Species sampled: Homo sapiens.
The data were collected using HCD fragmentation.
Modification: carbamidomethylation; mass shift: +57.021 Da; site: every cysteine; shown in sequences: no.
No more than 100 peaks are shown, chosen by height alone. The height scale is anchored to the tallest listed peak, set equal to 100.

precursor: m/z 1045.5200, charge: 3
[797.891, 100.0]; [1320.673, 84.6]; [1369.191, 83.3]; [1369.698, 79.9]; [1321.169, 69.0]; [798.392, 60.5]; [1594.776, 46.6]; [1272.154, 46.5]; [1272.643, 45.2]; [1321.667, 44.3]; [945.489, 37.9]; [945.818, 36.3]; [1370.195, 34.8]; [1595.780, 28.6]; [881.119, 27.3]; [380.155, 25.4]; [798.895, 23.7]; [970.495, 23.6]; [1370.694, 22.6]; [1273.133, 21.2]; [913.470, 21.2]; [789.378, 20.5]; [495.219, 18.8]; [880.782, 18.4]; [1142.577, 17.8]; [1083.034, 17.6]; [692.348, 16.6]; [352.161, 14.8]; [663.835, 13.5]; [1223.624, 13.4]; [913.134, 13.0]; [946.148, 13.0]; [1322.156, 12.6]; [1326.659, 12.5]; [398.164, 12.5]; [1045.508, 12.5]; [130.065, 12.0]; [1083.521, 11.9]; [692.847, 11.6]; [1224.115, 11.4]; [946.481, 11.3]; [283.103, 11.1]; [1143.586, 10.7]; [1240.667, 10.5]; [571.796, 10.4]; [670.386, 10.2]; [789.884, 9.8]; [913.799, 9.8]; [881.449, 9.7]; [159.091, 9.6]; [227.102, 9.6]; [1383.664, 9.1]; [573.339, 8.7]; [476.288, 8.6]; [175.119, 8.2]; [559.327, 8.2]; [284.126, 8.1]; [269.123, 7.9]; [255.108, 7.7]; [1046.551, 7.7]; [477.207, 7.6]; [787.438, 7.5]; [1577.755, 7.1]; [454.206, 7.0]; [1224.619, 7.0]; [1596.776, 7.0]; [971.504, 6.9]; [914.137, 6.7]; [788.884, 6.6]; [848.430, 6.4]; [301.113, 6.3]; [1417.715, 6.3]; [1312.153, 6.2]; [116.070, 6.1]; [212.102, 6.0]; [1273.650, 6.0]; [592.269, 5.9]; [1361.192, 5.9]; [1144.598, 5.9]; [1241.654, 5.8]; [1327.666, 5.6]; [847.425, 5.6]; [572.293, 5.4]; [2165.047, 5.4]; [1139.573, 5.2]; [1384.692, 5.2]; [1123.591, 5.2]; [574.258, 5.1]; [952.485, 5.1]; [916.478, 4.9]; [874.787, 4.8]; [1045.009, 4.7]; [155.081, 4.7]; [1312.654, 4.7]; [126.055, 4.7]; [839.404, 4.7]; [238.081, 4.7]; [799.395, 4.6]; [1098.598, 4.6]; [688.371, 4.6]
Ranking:
1. EGGGPPPPPALPTWSVPNGPSPEEVEQQKR (confidence 0.99)
Formula: C139H212N38O45; Theoretical neutral mass: 3133.5469 Da; Mass error: -2.8 ppm; Protein: Vasodilator-stimulated phosphoprotein (VASP, P50552); Neutral mass: 3133.538 Da; Residues whose order the peaks leave open: E1-G4, P9-A10, P12-S15, P17-N18, P20-S21, P22-E23, Q27-K29
Fragment ions: 155.081 (GP internal) | 159.091 (imm(W)) | 175.119 (y1) | 212.102 (PN internal) | 227.102 (PE internal) | 269.123 (PNG internal) | 283.103 (b4-H2O) | 301.113 (b4) | 380.155 (b5-H2O) | 398.164 (b5) | 476.288 (PPPAL internal) | 477.207 (b6-H2O) | 495.219 (b6) | 559.327 (y4) | 571.796 (y9 2+) | 572.293 (y9 2+ isotope) | 573.339 (PPPPAL internal) | 574.258 (b7-H2O) | 592.269 (b7) | 663.835 (y11 2+) | 688.371 (y5) | 692.348 (y12 2+) | 692.847 (y12 2+ isotope) | 787.438 (y6) | 788.884 (y14-H2O 2+) | 789.378 (y14-NH3 2+) | 789.884 (y14-NH3 2+ isotope) | 797.891 (y14 2+) | 798.392 (y14 2+ isotope) | 798.895 (y14 2+ 2nd isotope) | 799.395 (y14 2+ 3rd isotope) | 839.404 (b10-H2O) | 847.425 (y15 2+) | 916.478 (y7) | 952.485 (b11-H2O) | 970.495 (b11) | 971.504 (b11 isotope) | 1083.034 (y19 2+) | 1139.573 (y20 2+) | 1142.577 (y9) | 1143.586 (y9 isotope) | 1144.598 (y9 2nd isotope) | 1223.624 (y22 2+) | 1272.154 (y23 2+) | 1312.153 (y24-NH3 2+) | 1312.654 (y24-NH3 2+ isotope) | 1320.673 (y24 2+) | 1321.169 (y24 2+ isotope) | 1321.667 (y24 2+ 2nd isotope) | 1326.659 (y11) | 1327.666 (y11 isotope) | 1369.191 (y25 2+) | 1369.698 (y25 2+ isotope) | 1370.195 (y25 2+ 2nd isotope) | 1370.694 (y25 2+ 3rd isotope) | 1383.664 (y12) | 1417.715 (y26 2+) | 1577.755 (y14-NH3) | 1594.776 (y14) | 1595.780 (y14 isotope) | 1596.776 (y14 2nd isotope) | 2165.047 (y19)